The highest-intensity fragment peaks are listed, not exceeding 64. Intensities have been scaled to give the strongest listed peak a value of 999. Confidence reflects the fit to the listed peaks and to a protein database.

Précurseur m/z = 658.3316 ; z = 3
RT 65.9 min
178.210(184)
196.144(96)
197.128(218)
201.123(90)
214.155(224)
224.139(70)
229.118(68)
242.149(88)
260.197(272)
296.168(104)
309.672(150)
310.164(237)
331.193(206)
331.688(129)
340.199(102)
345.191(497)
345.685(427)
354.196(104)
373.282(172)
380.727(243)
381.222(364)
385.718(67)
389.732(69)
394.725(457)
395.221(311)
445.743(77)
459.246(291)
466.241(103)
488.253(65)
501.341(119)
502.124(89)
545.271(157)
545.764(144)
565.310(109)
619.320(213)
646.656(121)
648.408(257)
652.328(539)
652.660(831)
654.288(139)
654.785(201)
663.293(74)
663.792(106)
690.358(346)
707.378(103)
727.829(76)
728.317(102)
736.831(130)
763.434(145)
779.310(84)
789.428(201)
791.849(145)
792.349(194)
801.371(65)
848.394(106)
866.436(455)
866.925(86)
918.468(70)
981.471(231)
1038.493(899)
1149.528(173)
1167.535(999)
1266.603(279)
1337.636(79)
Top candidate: QLKEHAVEGDCDFQLLK, secure
PTMs: none; Elemental formula: C86H137N23O28S; Bonds covered: 12 of 16; Observed mass: 1971.973 Da
Explained peaks: 1167.535 y10, 1038.493 y9, 652.660 precursor-NH3^3, 652.328 precursor-H2O^3, 345.191 b6-H2O^2, 394.725 b7-H2O^2, 866.436 y7, 345.685 b6-NH3^2, 690.358 b6-NH3, 459.246 b8-H2O^2, 1266.603 y11, 260.197 y2, 648.408 y5, 310.164 b5-NH3^2, 981.471 y8, 214.155 a2, 619.320 b5-NH3, 654.785 b12-NH3^2, 789.428 b7-NH3, 792.349 b14-NH3^2, 1149.528 y10-H2O, 373.282 y3, 545.271 b10-H2O^2, 309.672 b5-H2O^2, 763.434 y6, 791.849 b14-H2O^2, 545.764 b10-NH3^2, 654.288 b12-H2O^2, 736.831 b13^2, 501.341 y4, 663.792 b12^2+i, 848.394 b15-H2O^2, 354.196 b6^2, 707.378 b6, 466.241 KEHA internal, 728.317 b13-NH3^2, 201.123 VE-CO internal, 242.149 b2, 1337.636 y12, 727.829 b13-H2O^2, 663.293 b12^2, 918.468 b8-NH3, 224.139 b2-H2O, 229.118 VE internal, 488.253 b9-NH3^2

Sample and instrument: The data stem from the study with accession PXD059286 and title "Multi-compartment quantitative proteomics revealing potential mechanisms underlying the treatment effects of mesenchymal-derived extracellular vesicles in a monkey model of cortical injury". Sample: Macaca mulatta. Sample conditions: material: depleted plasma; health: cortical injury of primary motor cortex; time: 14 days after injury (before second infusion). Protease: trypsin. The instrument was Orbitrap Fusion Lumos, and the fragmentation method was HCD.